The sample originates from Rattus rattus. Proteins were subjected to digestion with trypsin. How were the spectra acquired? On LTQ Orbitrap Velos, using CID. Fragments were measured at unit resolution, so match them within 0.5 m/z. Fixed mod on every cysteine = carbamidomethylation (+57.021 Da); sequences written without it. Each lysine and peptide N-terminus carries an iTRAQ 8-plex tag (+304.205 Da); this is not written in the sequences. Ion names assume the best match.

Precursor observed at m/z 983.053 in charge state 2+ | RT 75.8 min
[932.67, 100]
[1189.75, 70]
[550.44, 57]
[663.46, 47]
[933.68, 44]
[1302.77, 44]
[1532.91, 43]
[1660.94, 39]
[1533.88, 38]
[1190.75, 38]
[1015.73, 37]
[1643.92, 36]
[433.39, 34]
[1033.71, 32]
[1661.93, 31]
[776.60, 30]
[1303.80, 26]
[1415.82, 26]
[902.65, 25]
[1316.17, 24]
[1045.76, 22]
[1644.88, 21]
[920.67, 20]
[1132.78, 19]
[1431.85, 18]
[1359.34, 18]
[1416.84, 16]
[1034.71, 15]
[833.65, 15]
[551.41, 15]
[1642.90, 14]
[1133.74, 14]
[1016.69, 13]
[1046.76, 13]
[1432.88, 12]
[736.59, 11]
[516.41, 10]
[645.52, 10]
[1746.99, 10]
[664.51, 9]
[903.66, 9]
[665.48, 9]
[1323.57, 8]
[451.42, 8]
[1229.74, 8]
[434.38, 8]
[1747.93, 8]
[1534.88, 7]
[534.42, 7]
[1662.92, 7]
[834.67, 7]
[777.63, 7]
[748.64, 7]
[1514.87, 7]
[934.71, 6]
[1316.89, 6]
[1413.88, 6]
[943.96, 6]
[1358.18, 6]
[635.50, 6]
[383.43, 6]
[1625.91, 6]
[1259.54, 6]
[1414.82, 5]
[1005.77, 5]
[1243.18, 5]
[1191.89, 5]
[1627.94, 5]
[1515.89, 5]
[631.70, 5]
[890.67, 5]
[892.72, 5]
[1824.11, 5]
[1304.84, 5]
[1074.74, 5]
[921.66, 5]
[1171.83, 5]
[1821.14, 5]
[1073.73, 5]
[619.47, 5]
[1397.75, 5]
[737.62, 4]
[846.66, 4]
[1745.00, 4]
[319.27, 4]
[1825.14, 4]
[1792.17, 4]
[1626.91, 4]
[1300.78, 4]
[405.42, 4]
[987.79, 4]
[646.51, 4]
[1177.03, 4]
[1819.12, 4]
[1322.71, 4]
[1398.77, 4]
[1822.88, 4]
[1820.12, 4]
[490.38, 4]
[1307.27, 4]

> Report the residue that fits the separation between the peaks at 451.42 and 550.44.
The residue matching the gap of 99.02 is valine (V), residue mass 99.07.

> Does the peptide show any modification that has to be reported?
None to report.

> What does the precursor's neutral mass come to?
A neutral mass of 1964.091 Da follows from (m/z − 1.00728) × 2.

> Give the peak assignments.
451.42 [y3], 550.44 [y4], 665.48 [y5], 736.59 [y6], 932.67 [y8], 1045.76 [y9], 1132.78 [y10], 1189.75 [y11], 1302.77 [y12], 1431.85 [y13], 1532.91 [y14], 433.39 [b1], 534.42 [b2], 663.46 [b3], 776.60 [b4], 833.65 [b5], 920.67 [b6], 1033.71 [b7], 1229.74 [b9], 1300.78 [b10], 1415.82 [b11], 1627.94 [b13], 1171.83 [y11-H2O], 1413.88 [y13-H2O], 516.41 [b2-H2O], 645.52 [b3-H2O], 902.65 [b6-H2O], 1015.73 [b7-H2O], 405.42 [a1], 635.50 [a3], 748.64 [a4], 892.72 [a6], 1005.77 [a7], 551.41 [y4+i], 664.51 [b3+i], 737.62 [y6+i], 777.63 [b4+i], 834.67 [b5+i], 921.66 [b6+i], 933.68 [y8+i], 1034.71 [b7+i], 1046.76 [y9+i], 1133.74 [y10+i], 1190.75 [y11+i], 1303.80 [y12+i], 1416.84 [b11+i], 1432.88 [y13+i], 1533.88 [y14+i]

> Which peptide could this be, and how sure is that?
QTELGSLPVADVLYR
ID confidence: 0.99

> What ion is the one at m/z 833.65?
Ion: b5. m/z: 833.65. Corresponds to the first 5 residues (QTELG), charge 1+.